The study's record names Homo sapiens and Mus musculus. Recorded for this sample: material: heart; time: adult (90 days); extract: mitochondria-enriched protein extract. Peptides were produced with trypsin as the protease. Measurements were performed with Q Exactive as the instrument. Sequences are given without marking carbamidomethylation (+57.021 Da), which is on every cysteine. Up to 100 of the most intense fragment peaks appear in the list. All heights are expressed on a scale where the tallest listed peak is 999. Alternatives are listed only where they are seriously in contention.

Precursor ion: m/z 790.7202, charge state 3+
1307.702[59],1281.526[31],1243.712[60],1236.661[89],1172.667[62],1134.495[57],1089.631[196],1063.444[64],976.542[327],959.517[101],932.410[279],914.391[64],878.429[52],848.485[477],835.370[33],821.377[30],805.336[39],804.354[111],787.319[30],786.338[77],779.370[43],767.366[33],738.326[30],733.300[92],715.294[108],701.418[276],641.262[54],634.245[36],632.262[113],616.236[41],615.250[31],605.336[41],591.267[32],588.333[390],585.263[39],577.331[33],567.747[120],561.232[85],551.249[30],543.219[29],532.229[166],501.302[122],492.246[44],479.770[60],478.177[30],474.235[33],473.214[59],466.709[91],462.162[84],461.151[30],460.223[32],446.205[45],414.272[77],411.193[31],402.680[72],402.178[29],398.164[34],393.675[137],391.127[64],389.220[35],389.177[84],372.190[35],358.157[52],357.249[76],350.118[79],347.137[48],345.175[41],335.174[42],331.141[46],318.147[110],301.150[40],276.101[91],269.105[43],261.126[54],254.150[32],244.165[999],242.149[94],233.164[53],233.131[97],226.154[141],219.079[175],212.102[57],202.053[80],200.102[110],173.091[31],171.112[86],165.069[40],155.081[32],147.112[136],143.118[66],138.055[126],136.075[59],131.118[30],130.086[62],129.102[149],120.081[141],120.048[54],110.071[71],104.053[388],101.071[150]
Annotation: 101.071 = imm. Q | 104.053 = imm. M | 120.081 = imm. F | 129.102 = y1-H2O | 130.086 = y1-NH3 | 143.118 = a2 | 147.112 = y1 | 155.081 = int. AT-H2O | 171.112 = b2 | 173.091 = int. AT | 200.102 = int. AQ | 219.079 = int. AM[Oxidation] | 226.154 = y2-H2O | 233.131 = int. M[Oxidation]L-CO | 242.149 = y5-H2O++ | 244.165 = y2 | 254.150 = b3-CH4SO | 261.126 = int. M[Oxidation]L | 276.101 = int. M[Oxidation]Q | 301.150 = int. TAQ | 318.147 = b3 | 331.141 = int. AQM | 345.175 = int. ISSG | 347.137 = int. AM[Oxidation]Q | 350.118 = int. MAM[Oxidation] | 357.249 = y3 | 389.220 = int. LQF | 391.127 = int. M[Oxidation]QD | 402.178 = int. AQMA | 414.272 = y4 | 446.205 = b4 | 460.223 = int. AM[Oxidation]LQ | 462.162 = int. AM[Oxidation]QD | 478.177 = int. QMAM[Oxidation] | 479.770 = y9-H2O++ | 501.302 = y5 | 543.219 = b5-H2O | 561.232 = b5 | 588.333 = y6 | 701.418 = y7 | 786.338 = b8-H2O | 804.354 = b8 | 848.485 = y8 | 932.410 = b9 | 959.517 = y9-NH3 | 976.542 = y9 | 1063.444 = b10 | 1089.631 = y10 | 1134.495 = b11 | 1172.667 = y11-CH4SO | 1236.661 = y11 | 1281.526 = b12 | 1307.702 = y12
Putative IDs:
1) VAM[Oxidation]QDATAQMAM[Oxidation]LQFISSGLPK [confident]
Mods: oxidation on M3 and oxidation on M12
Molecular formula: C101H168N26O33S3
Calculated mass: 2369.1429 Da
Matched intensity: 71%
Protein match: Aconitate hydratase, mitochondrial (Aco2, Q99KI0)
Protein positions: 96-117
Order not shown by the fragments: V1-A2, A6-A8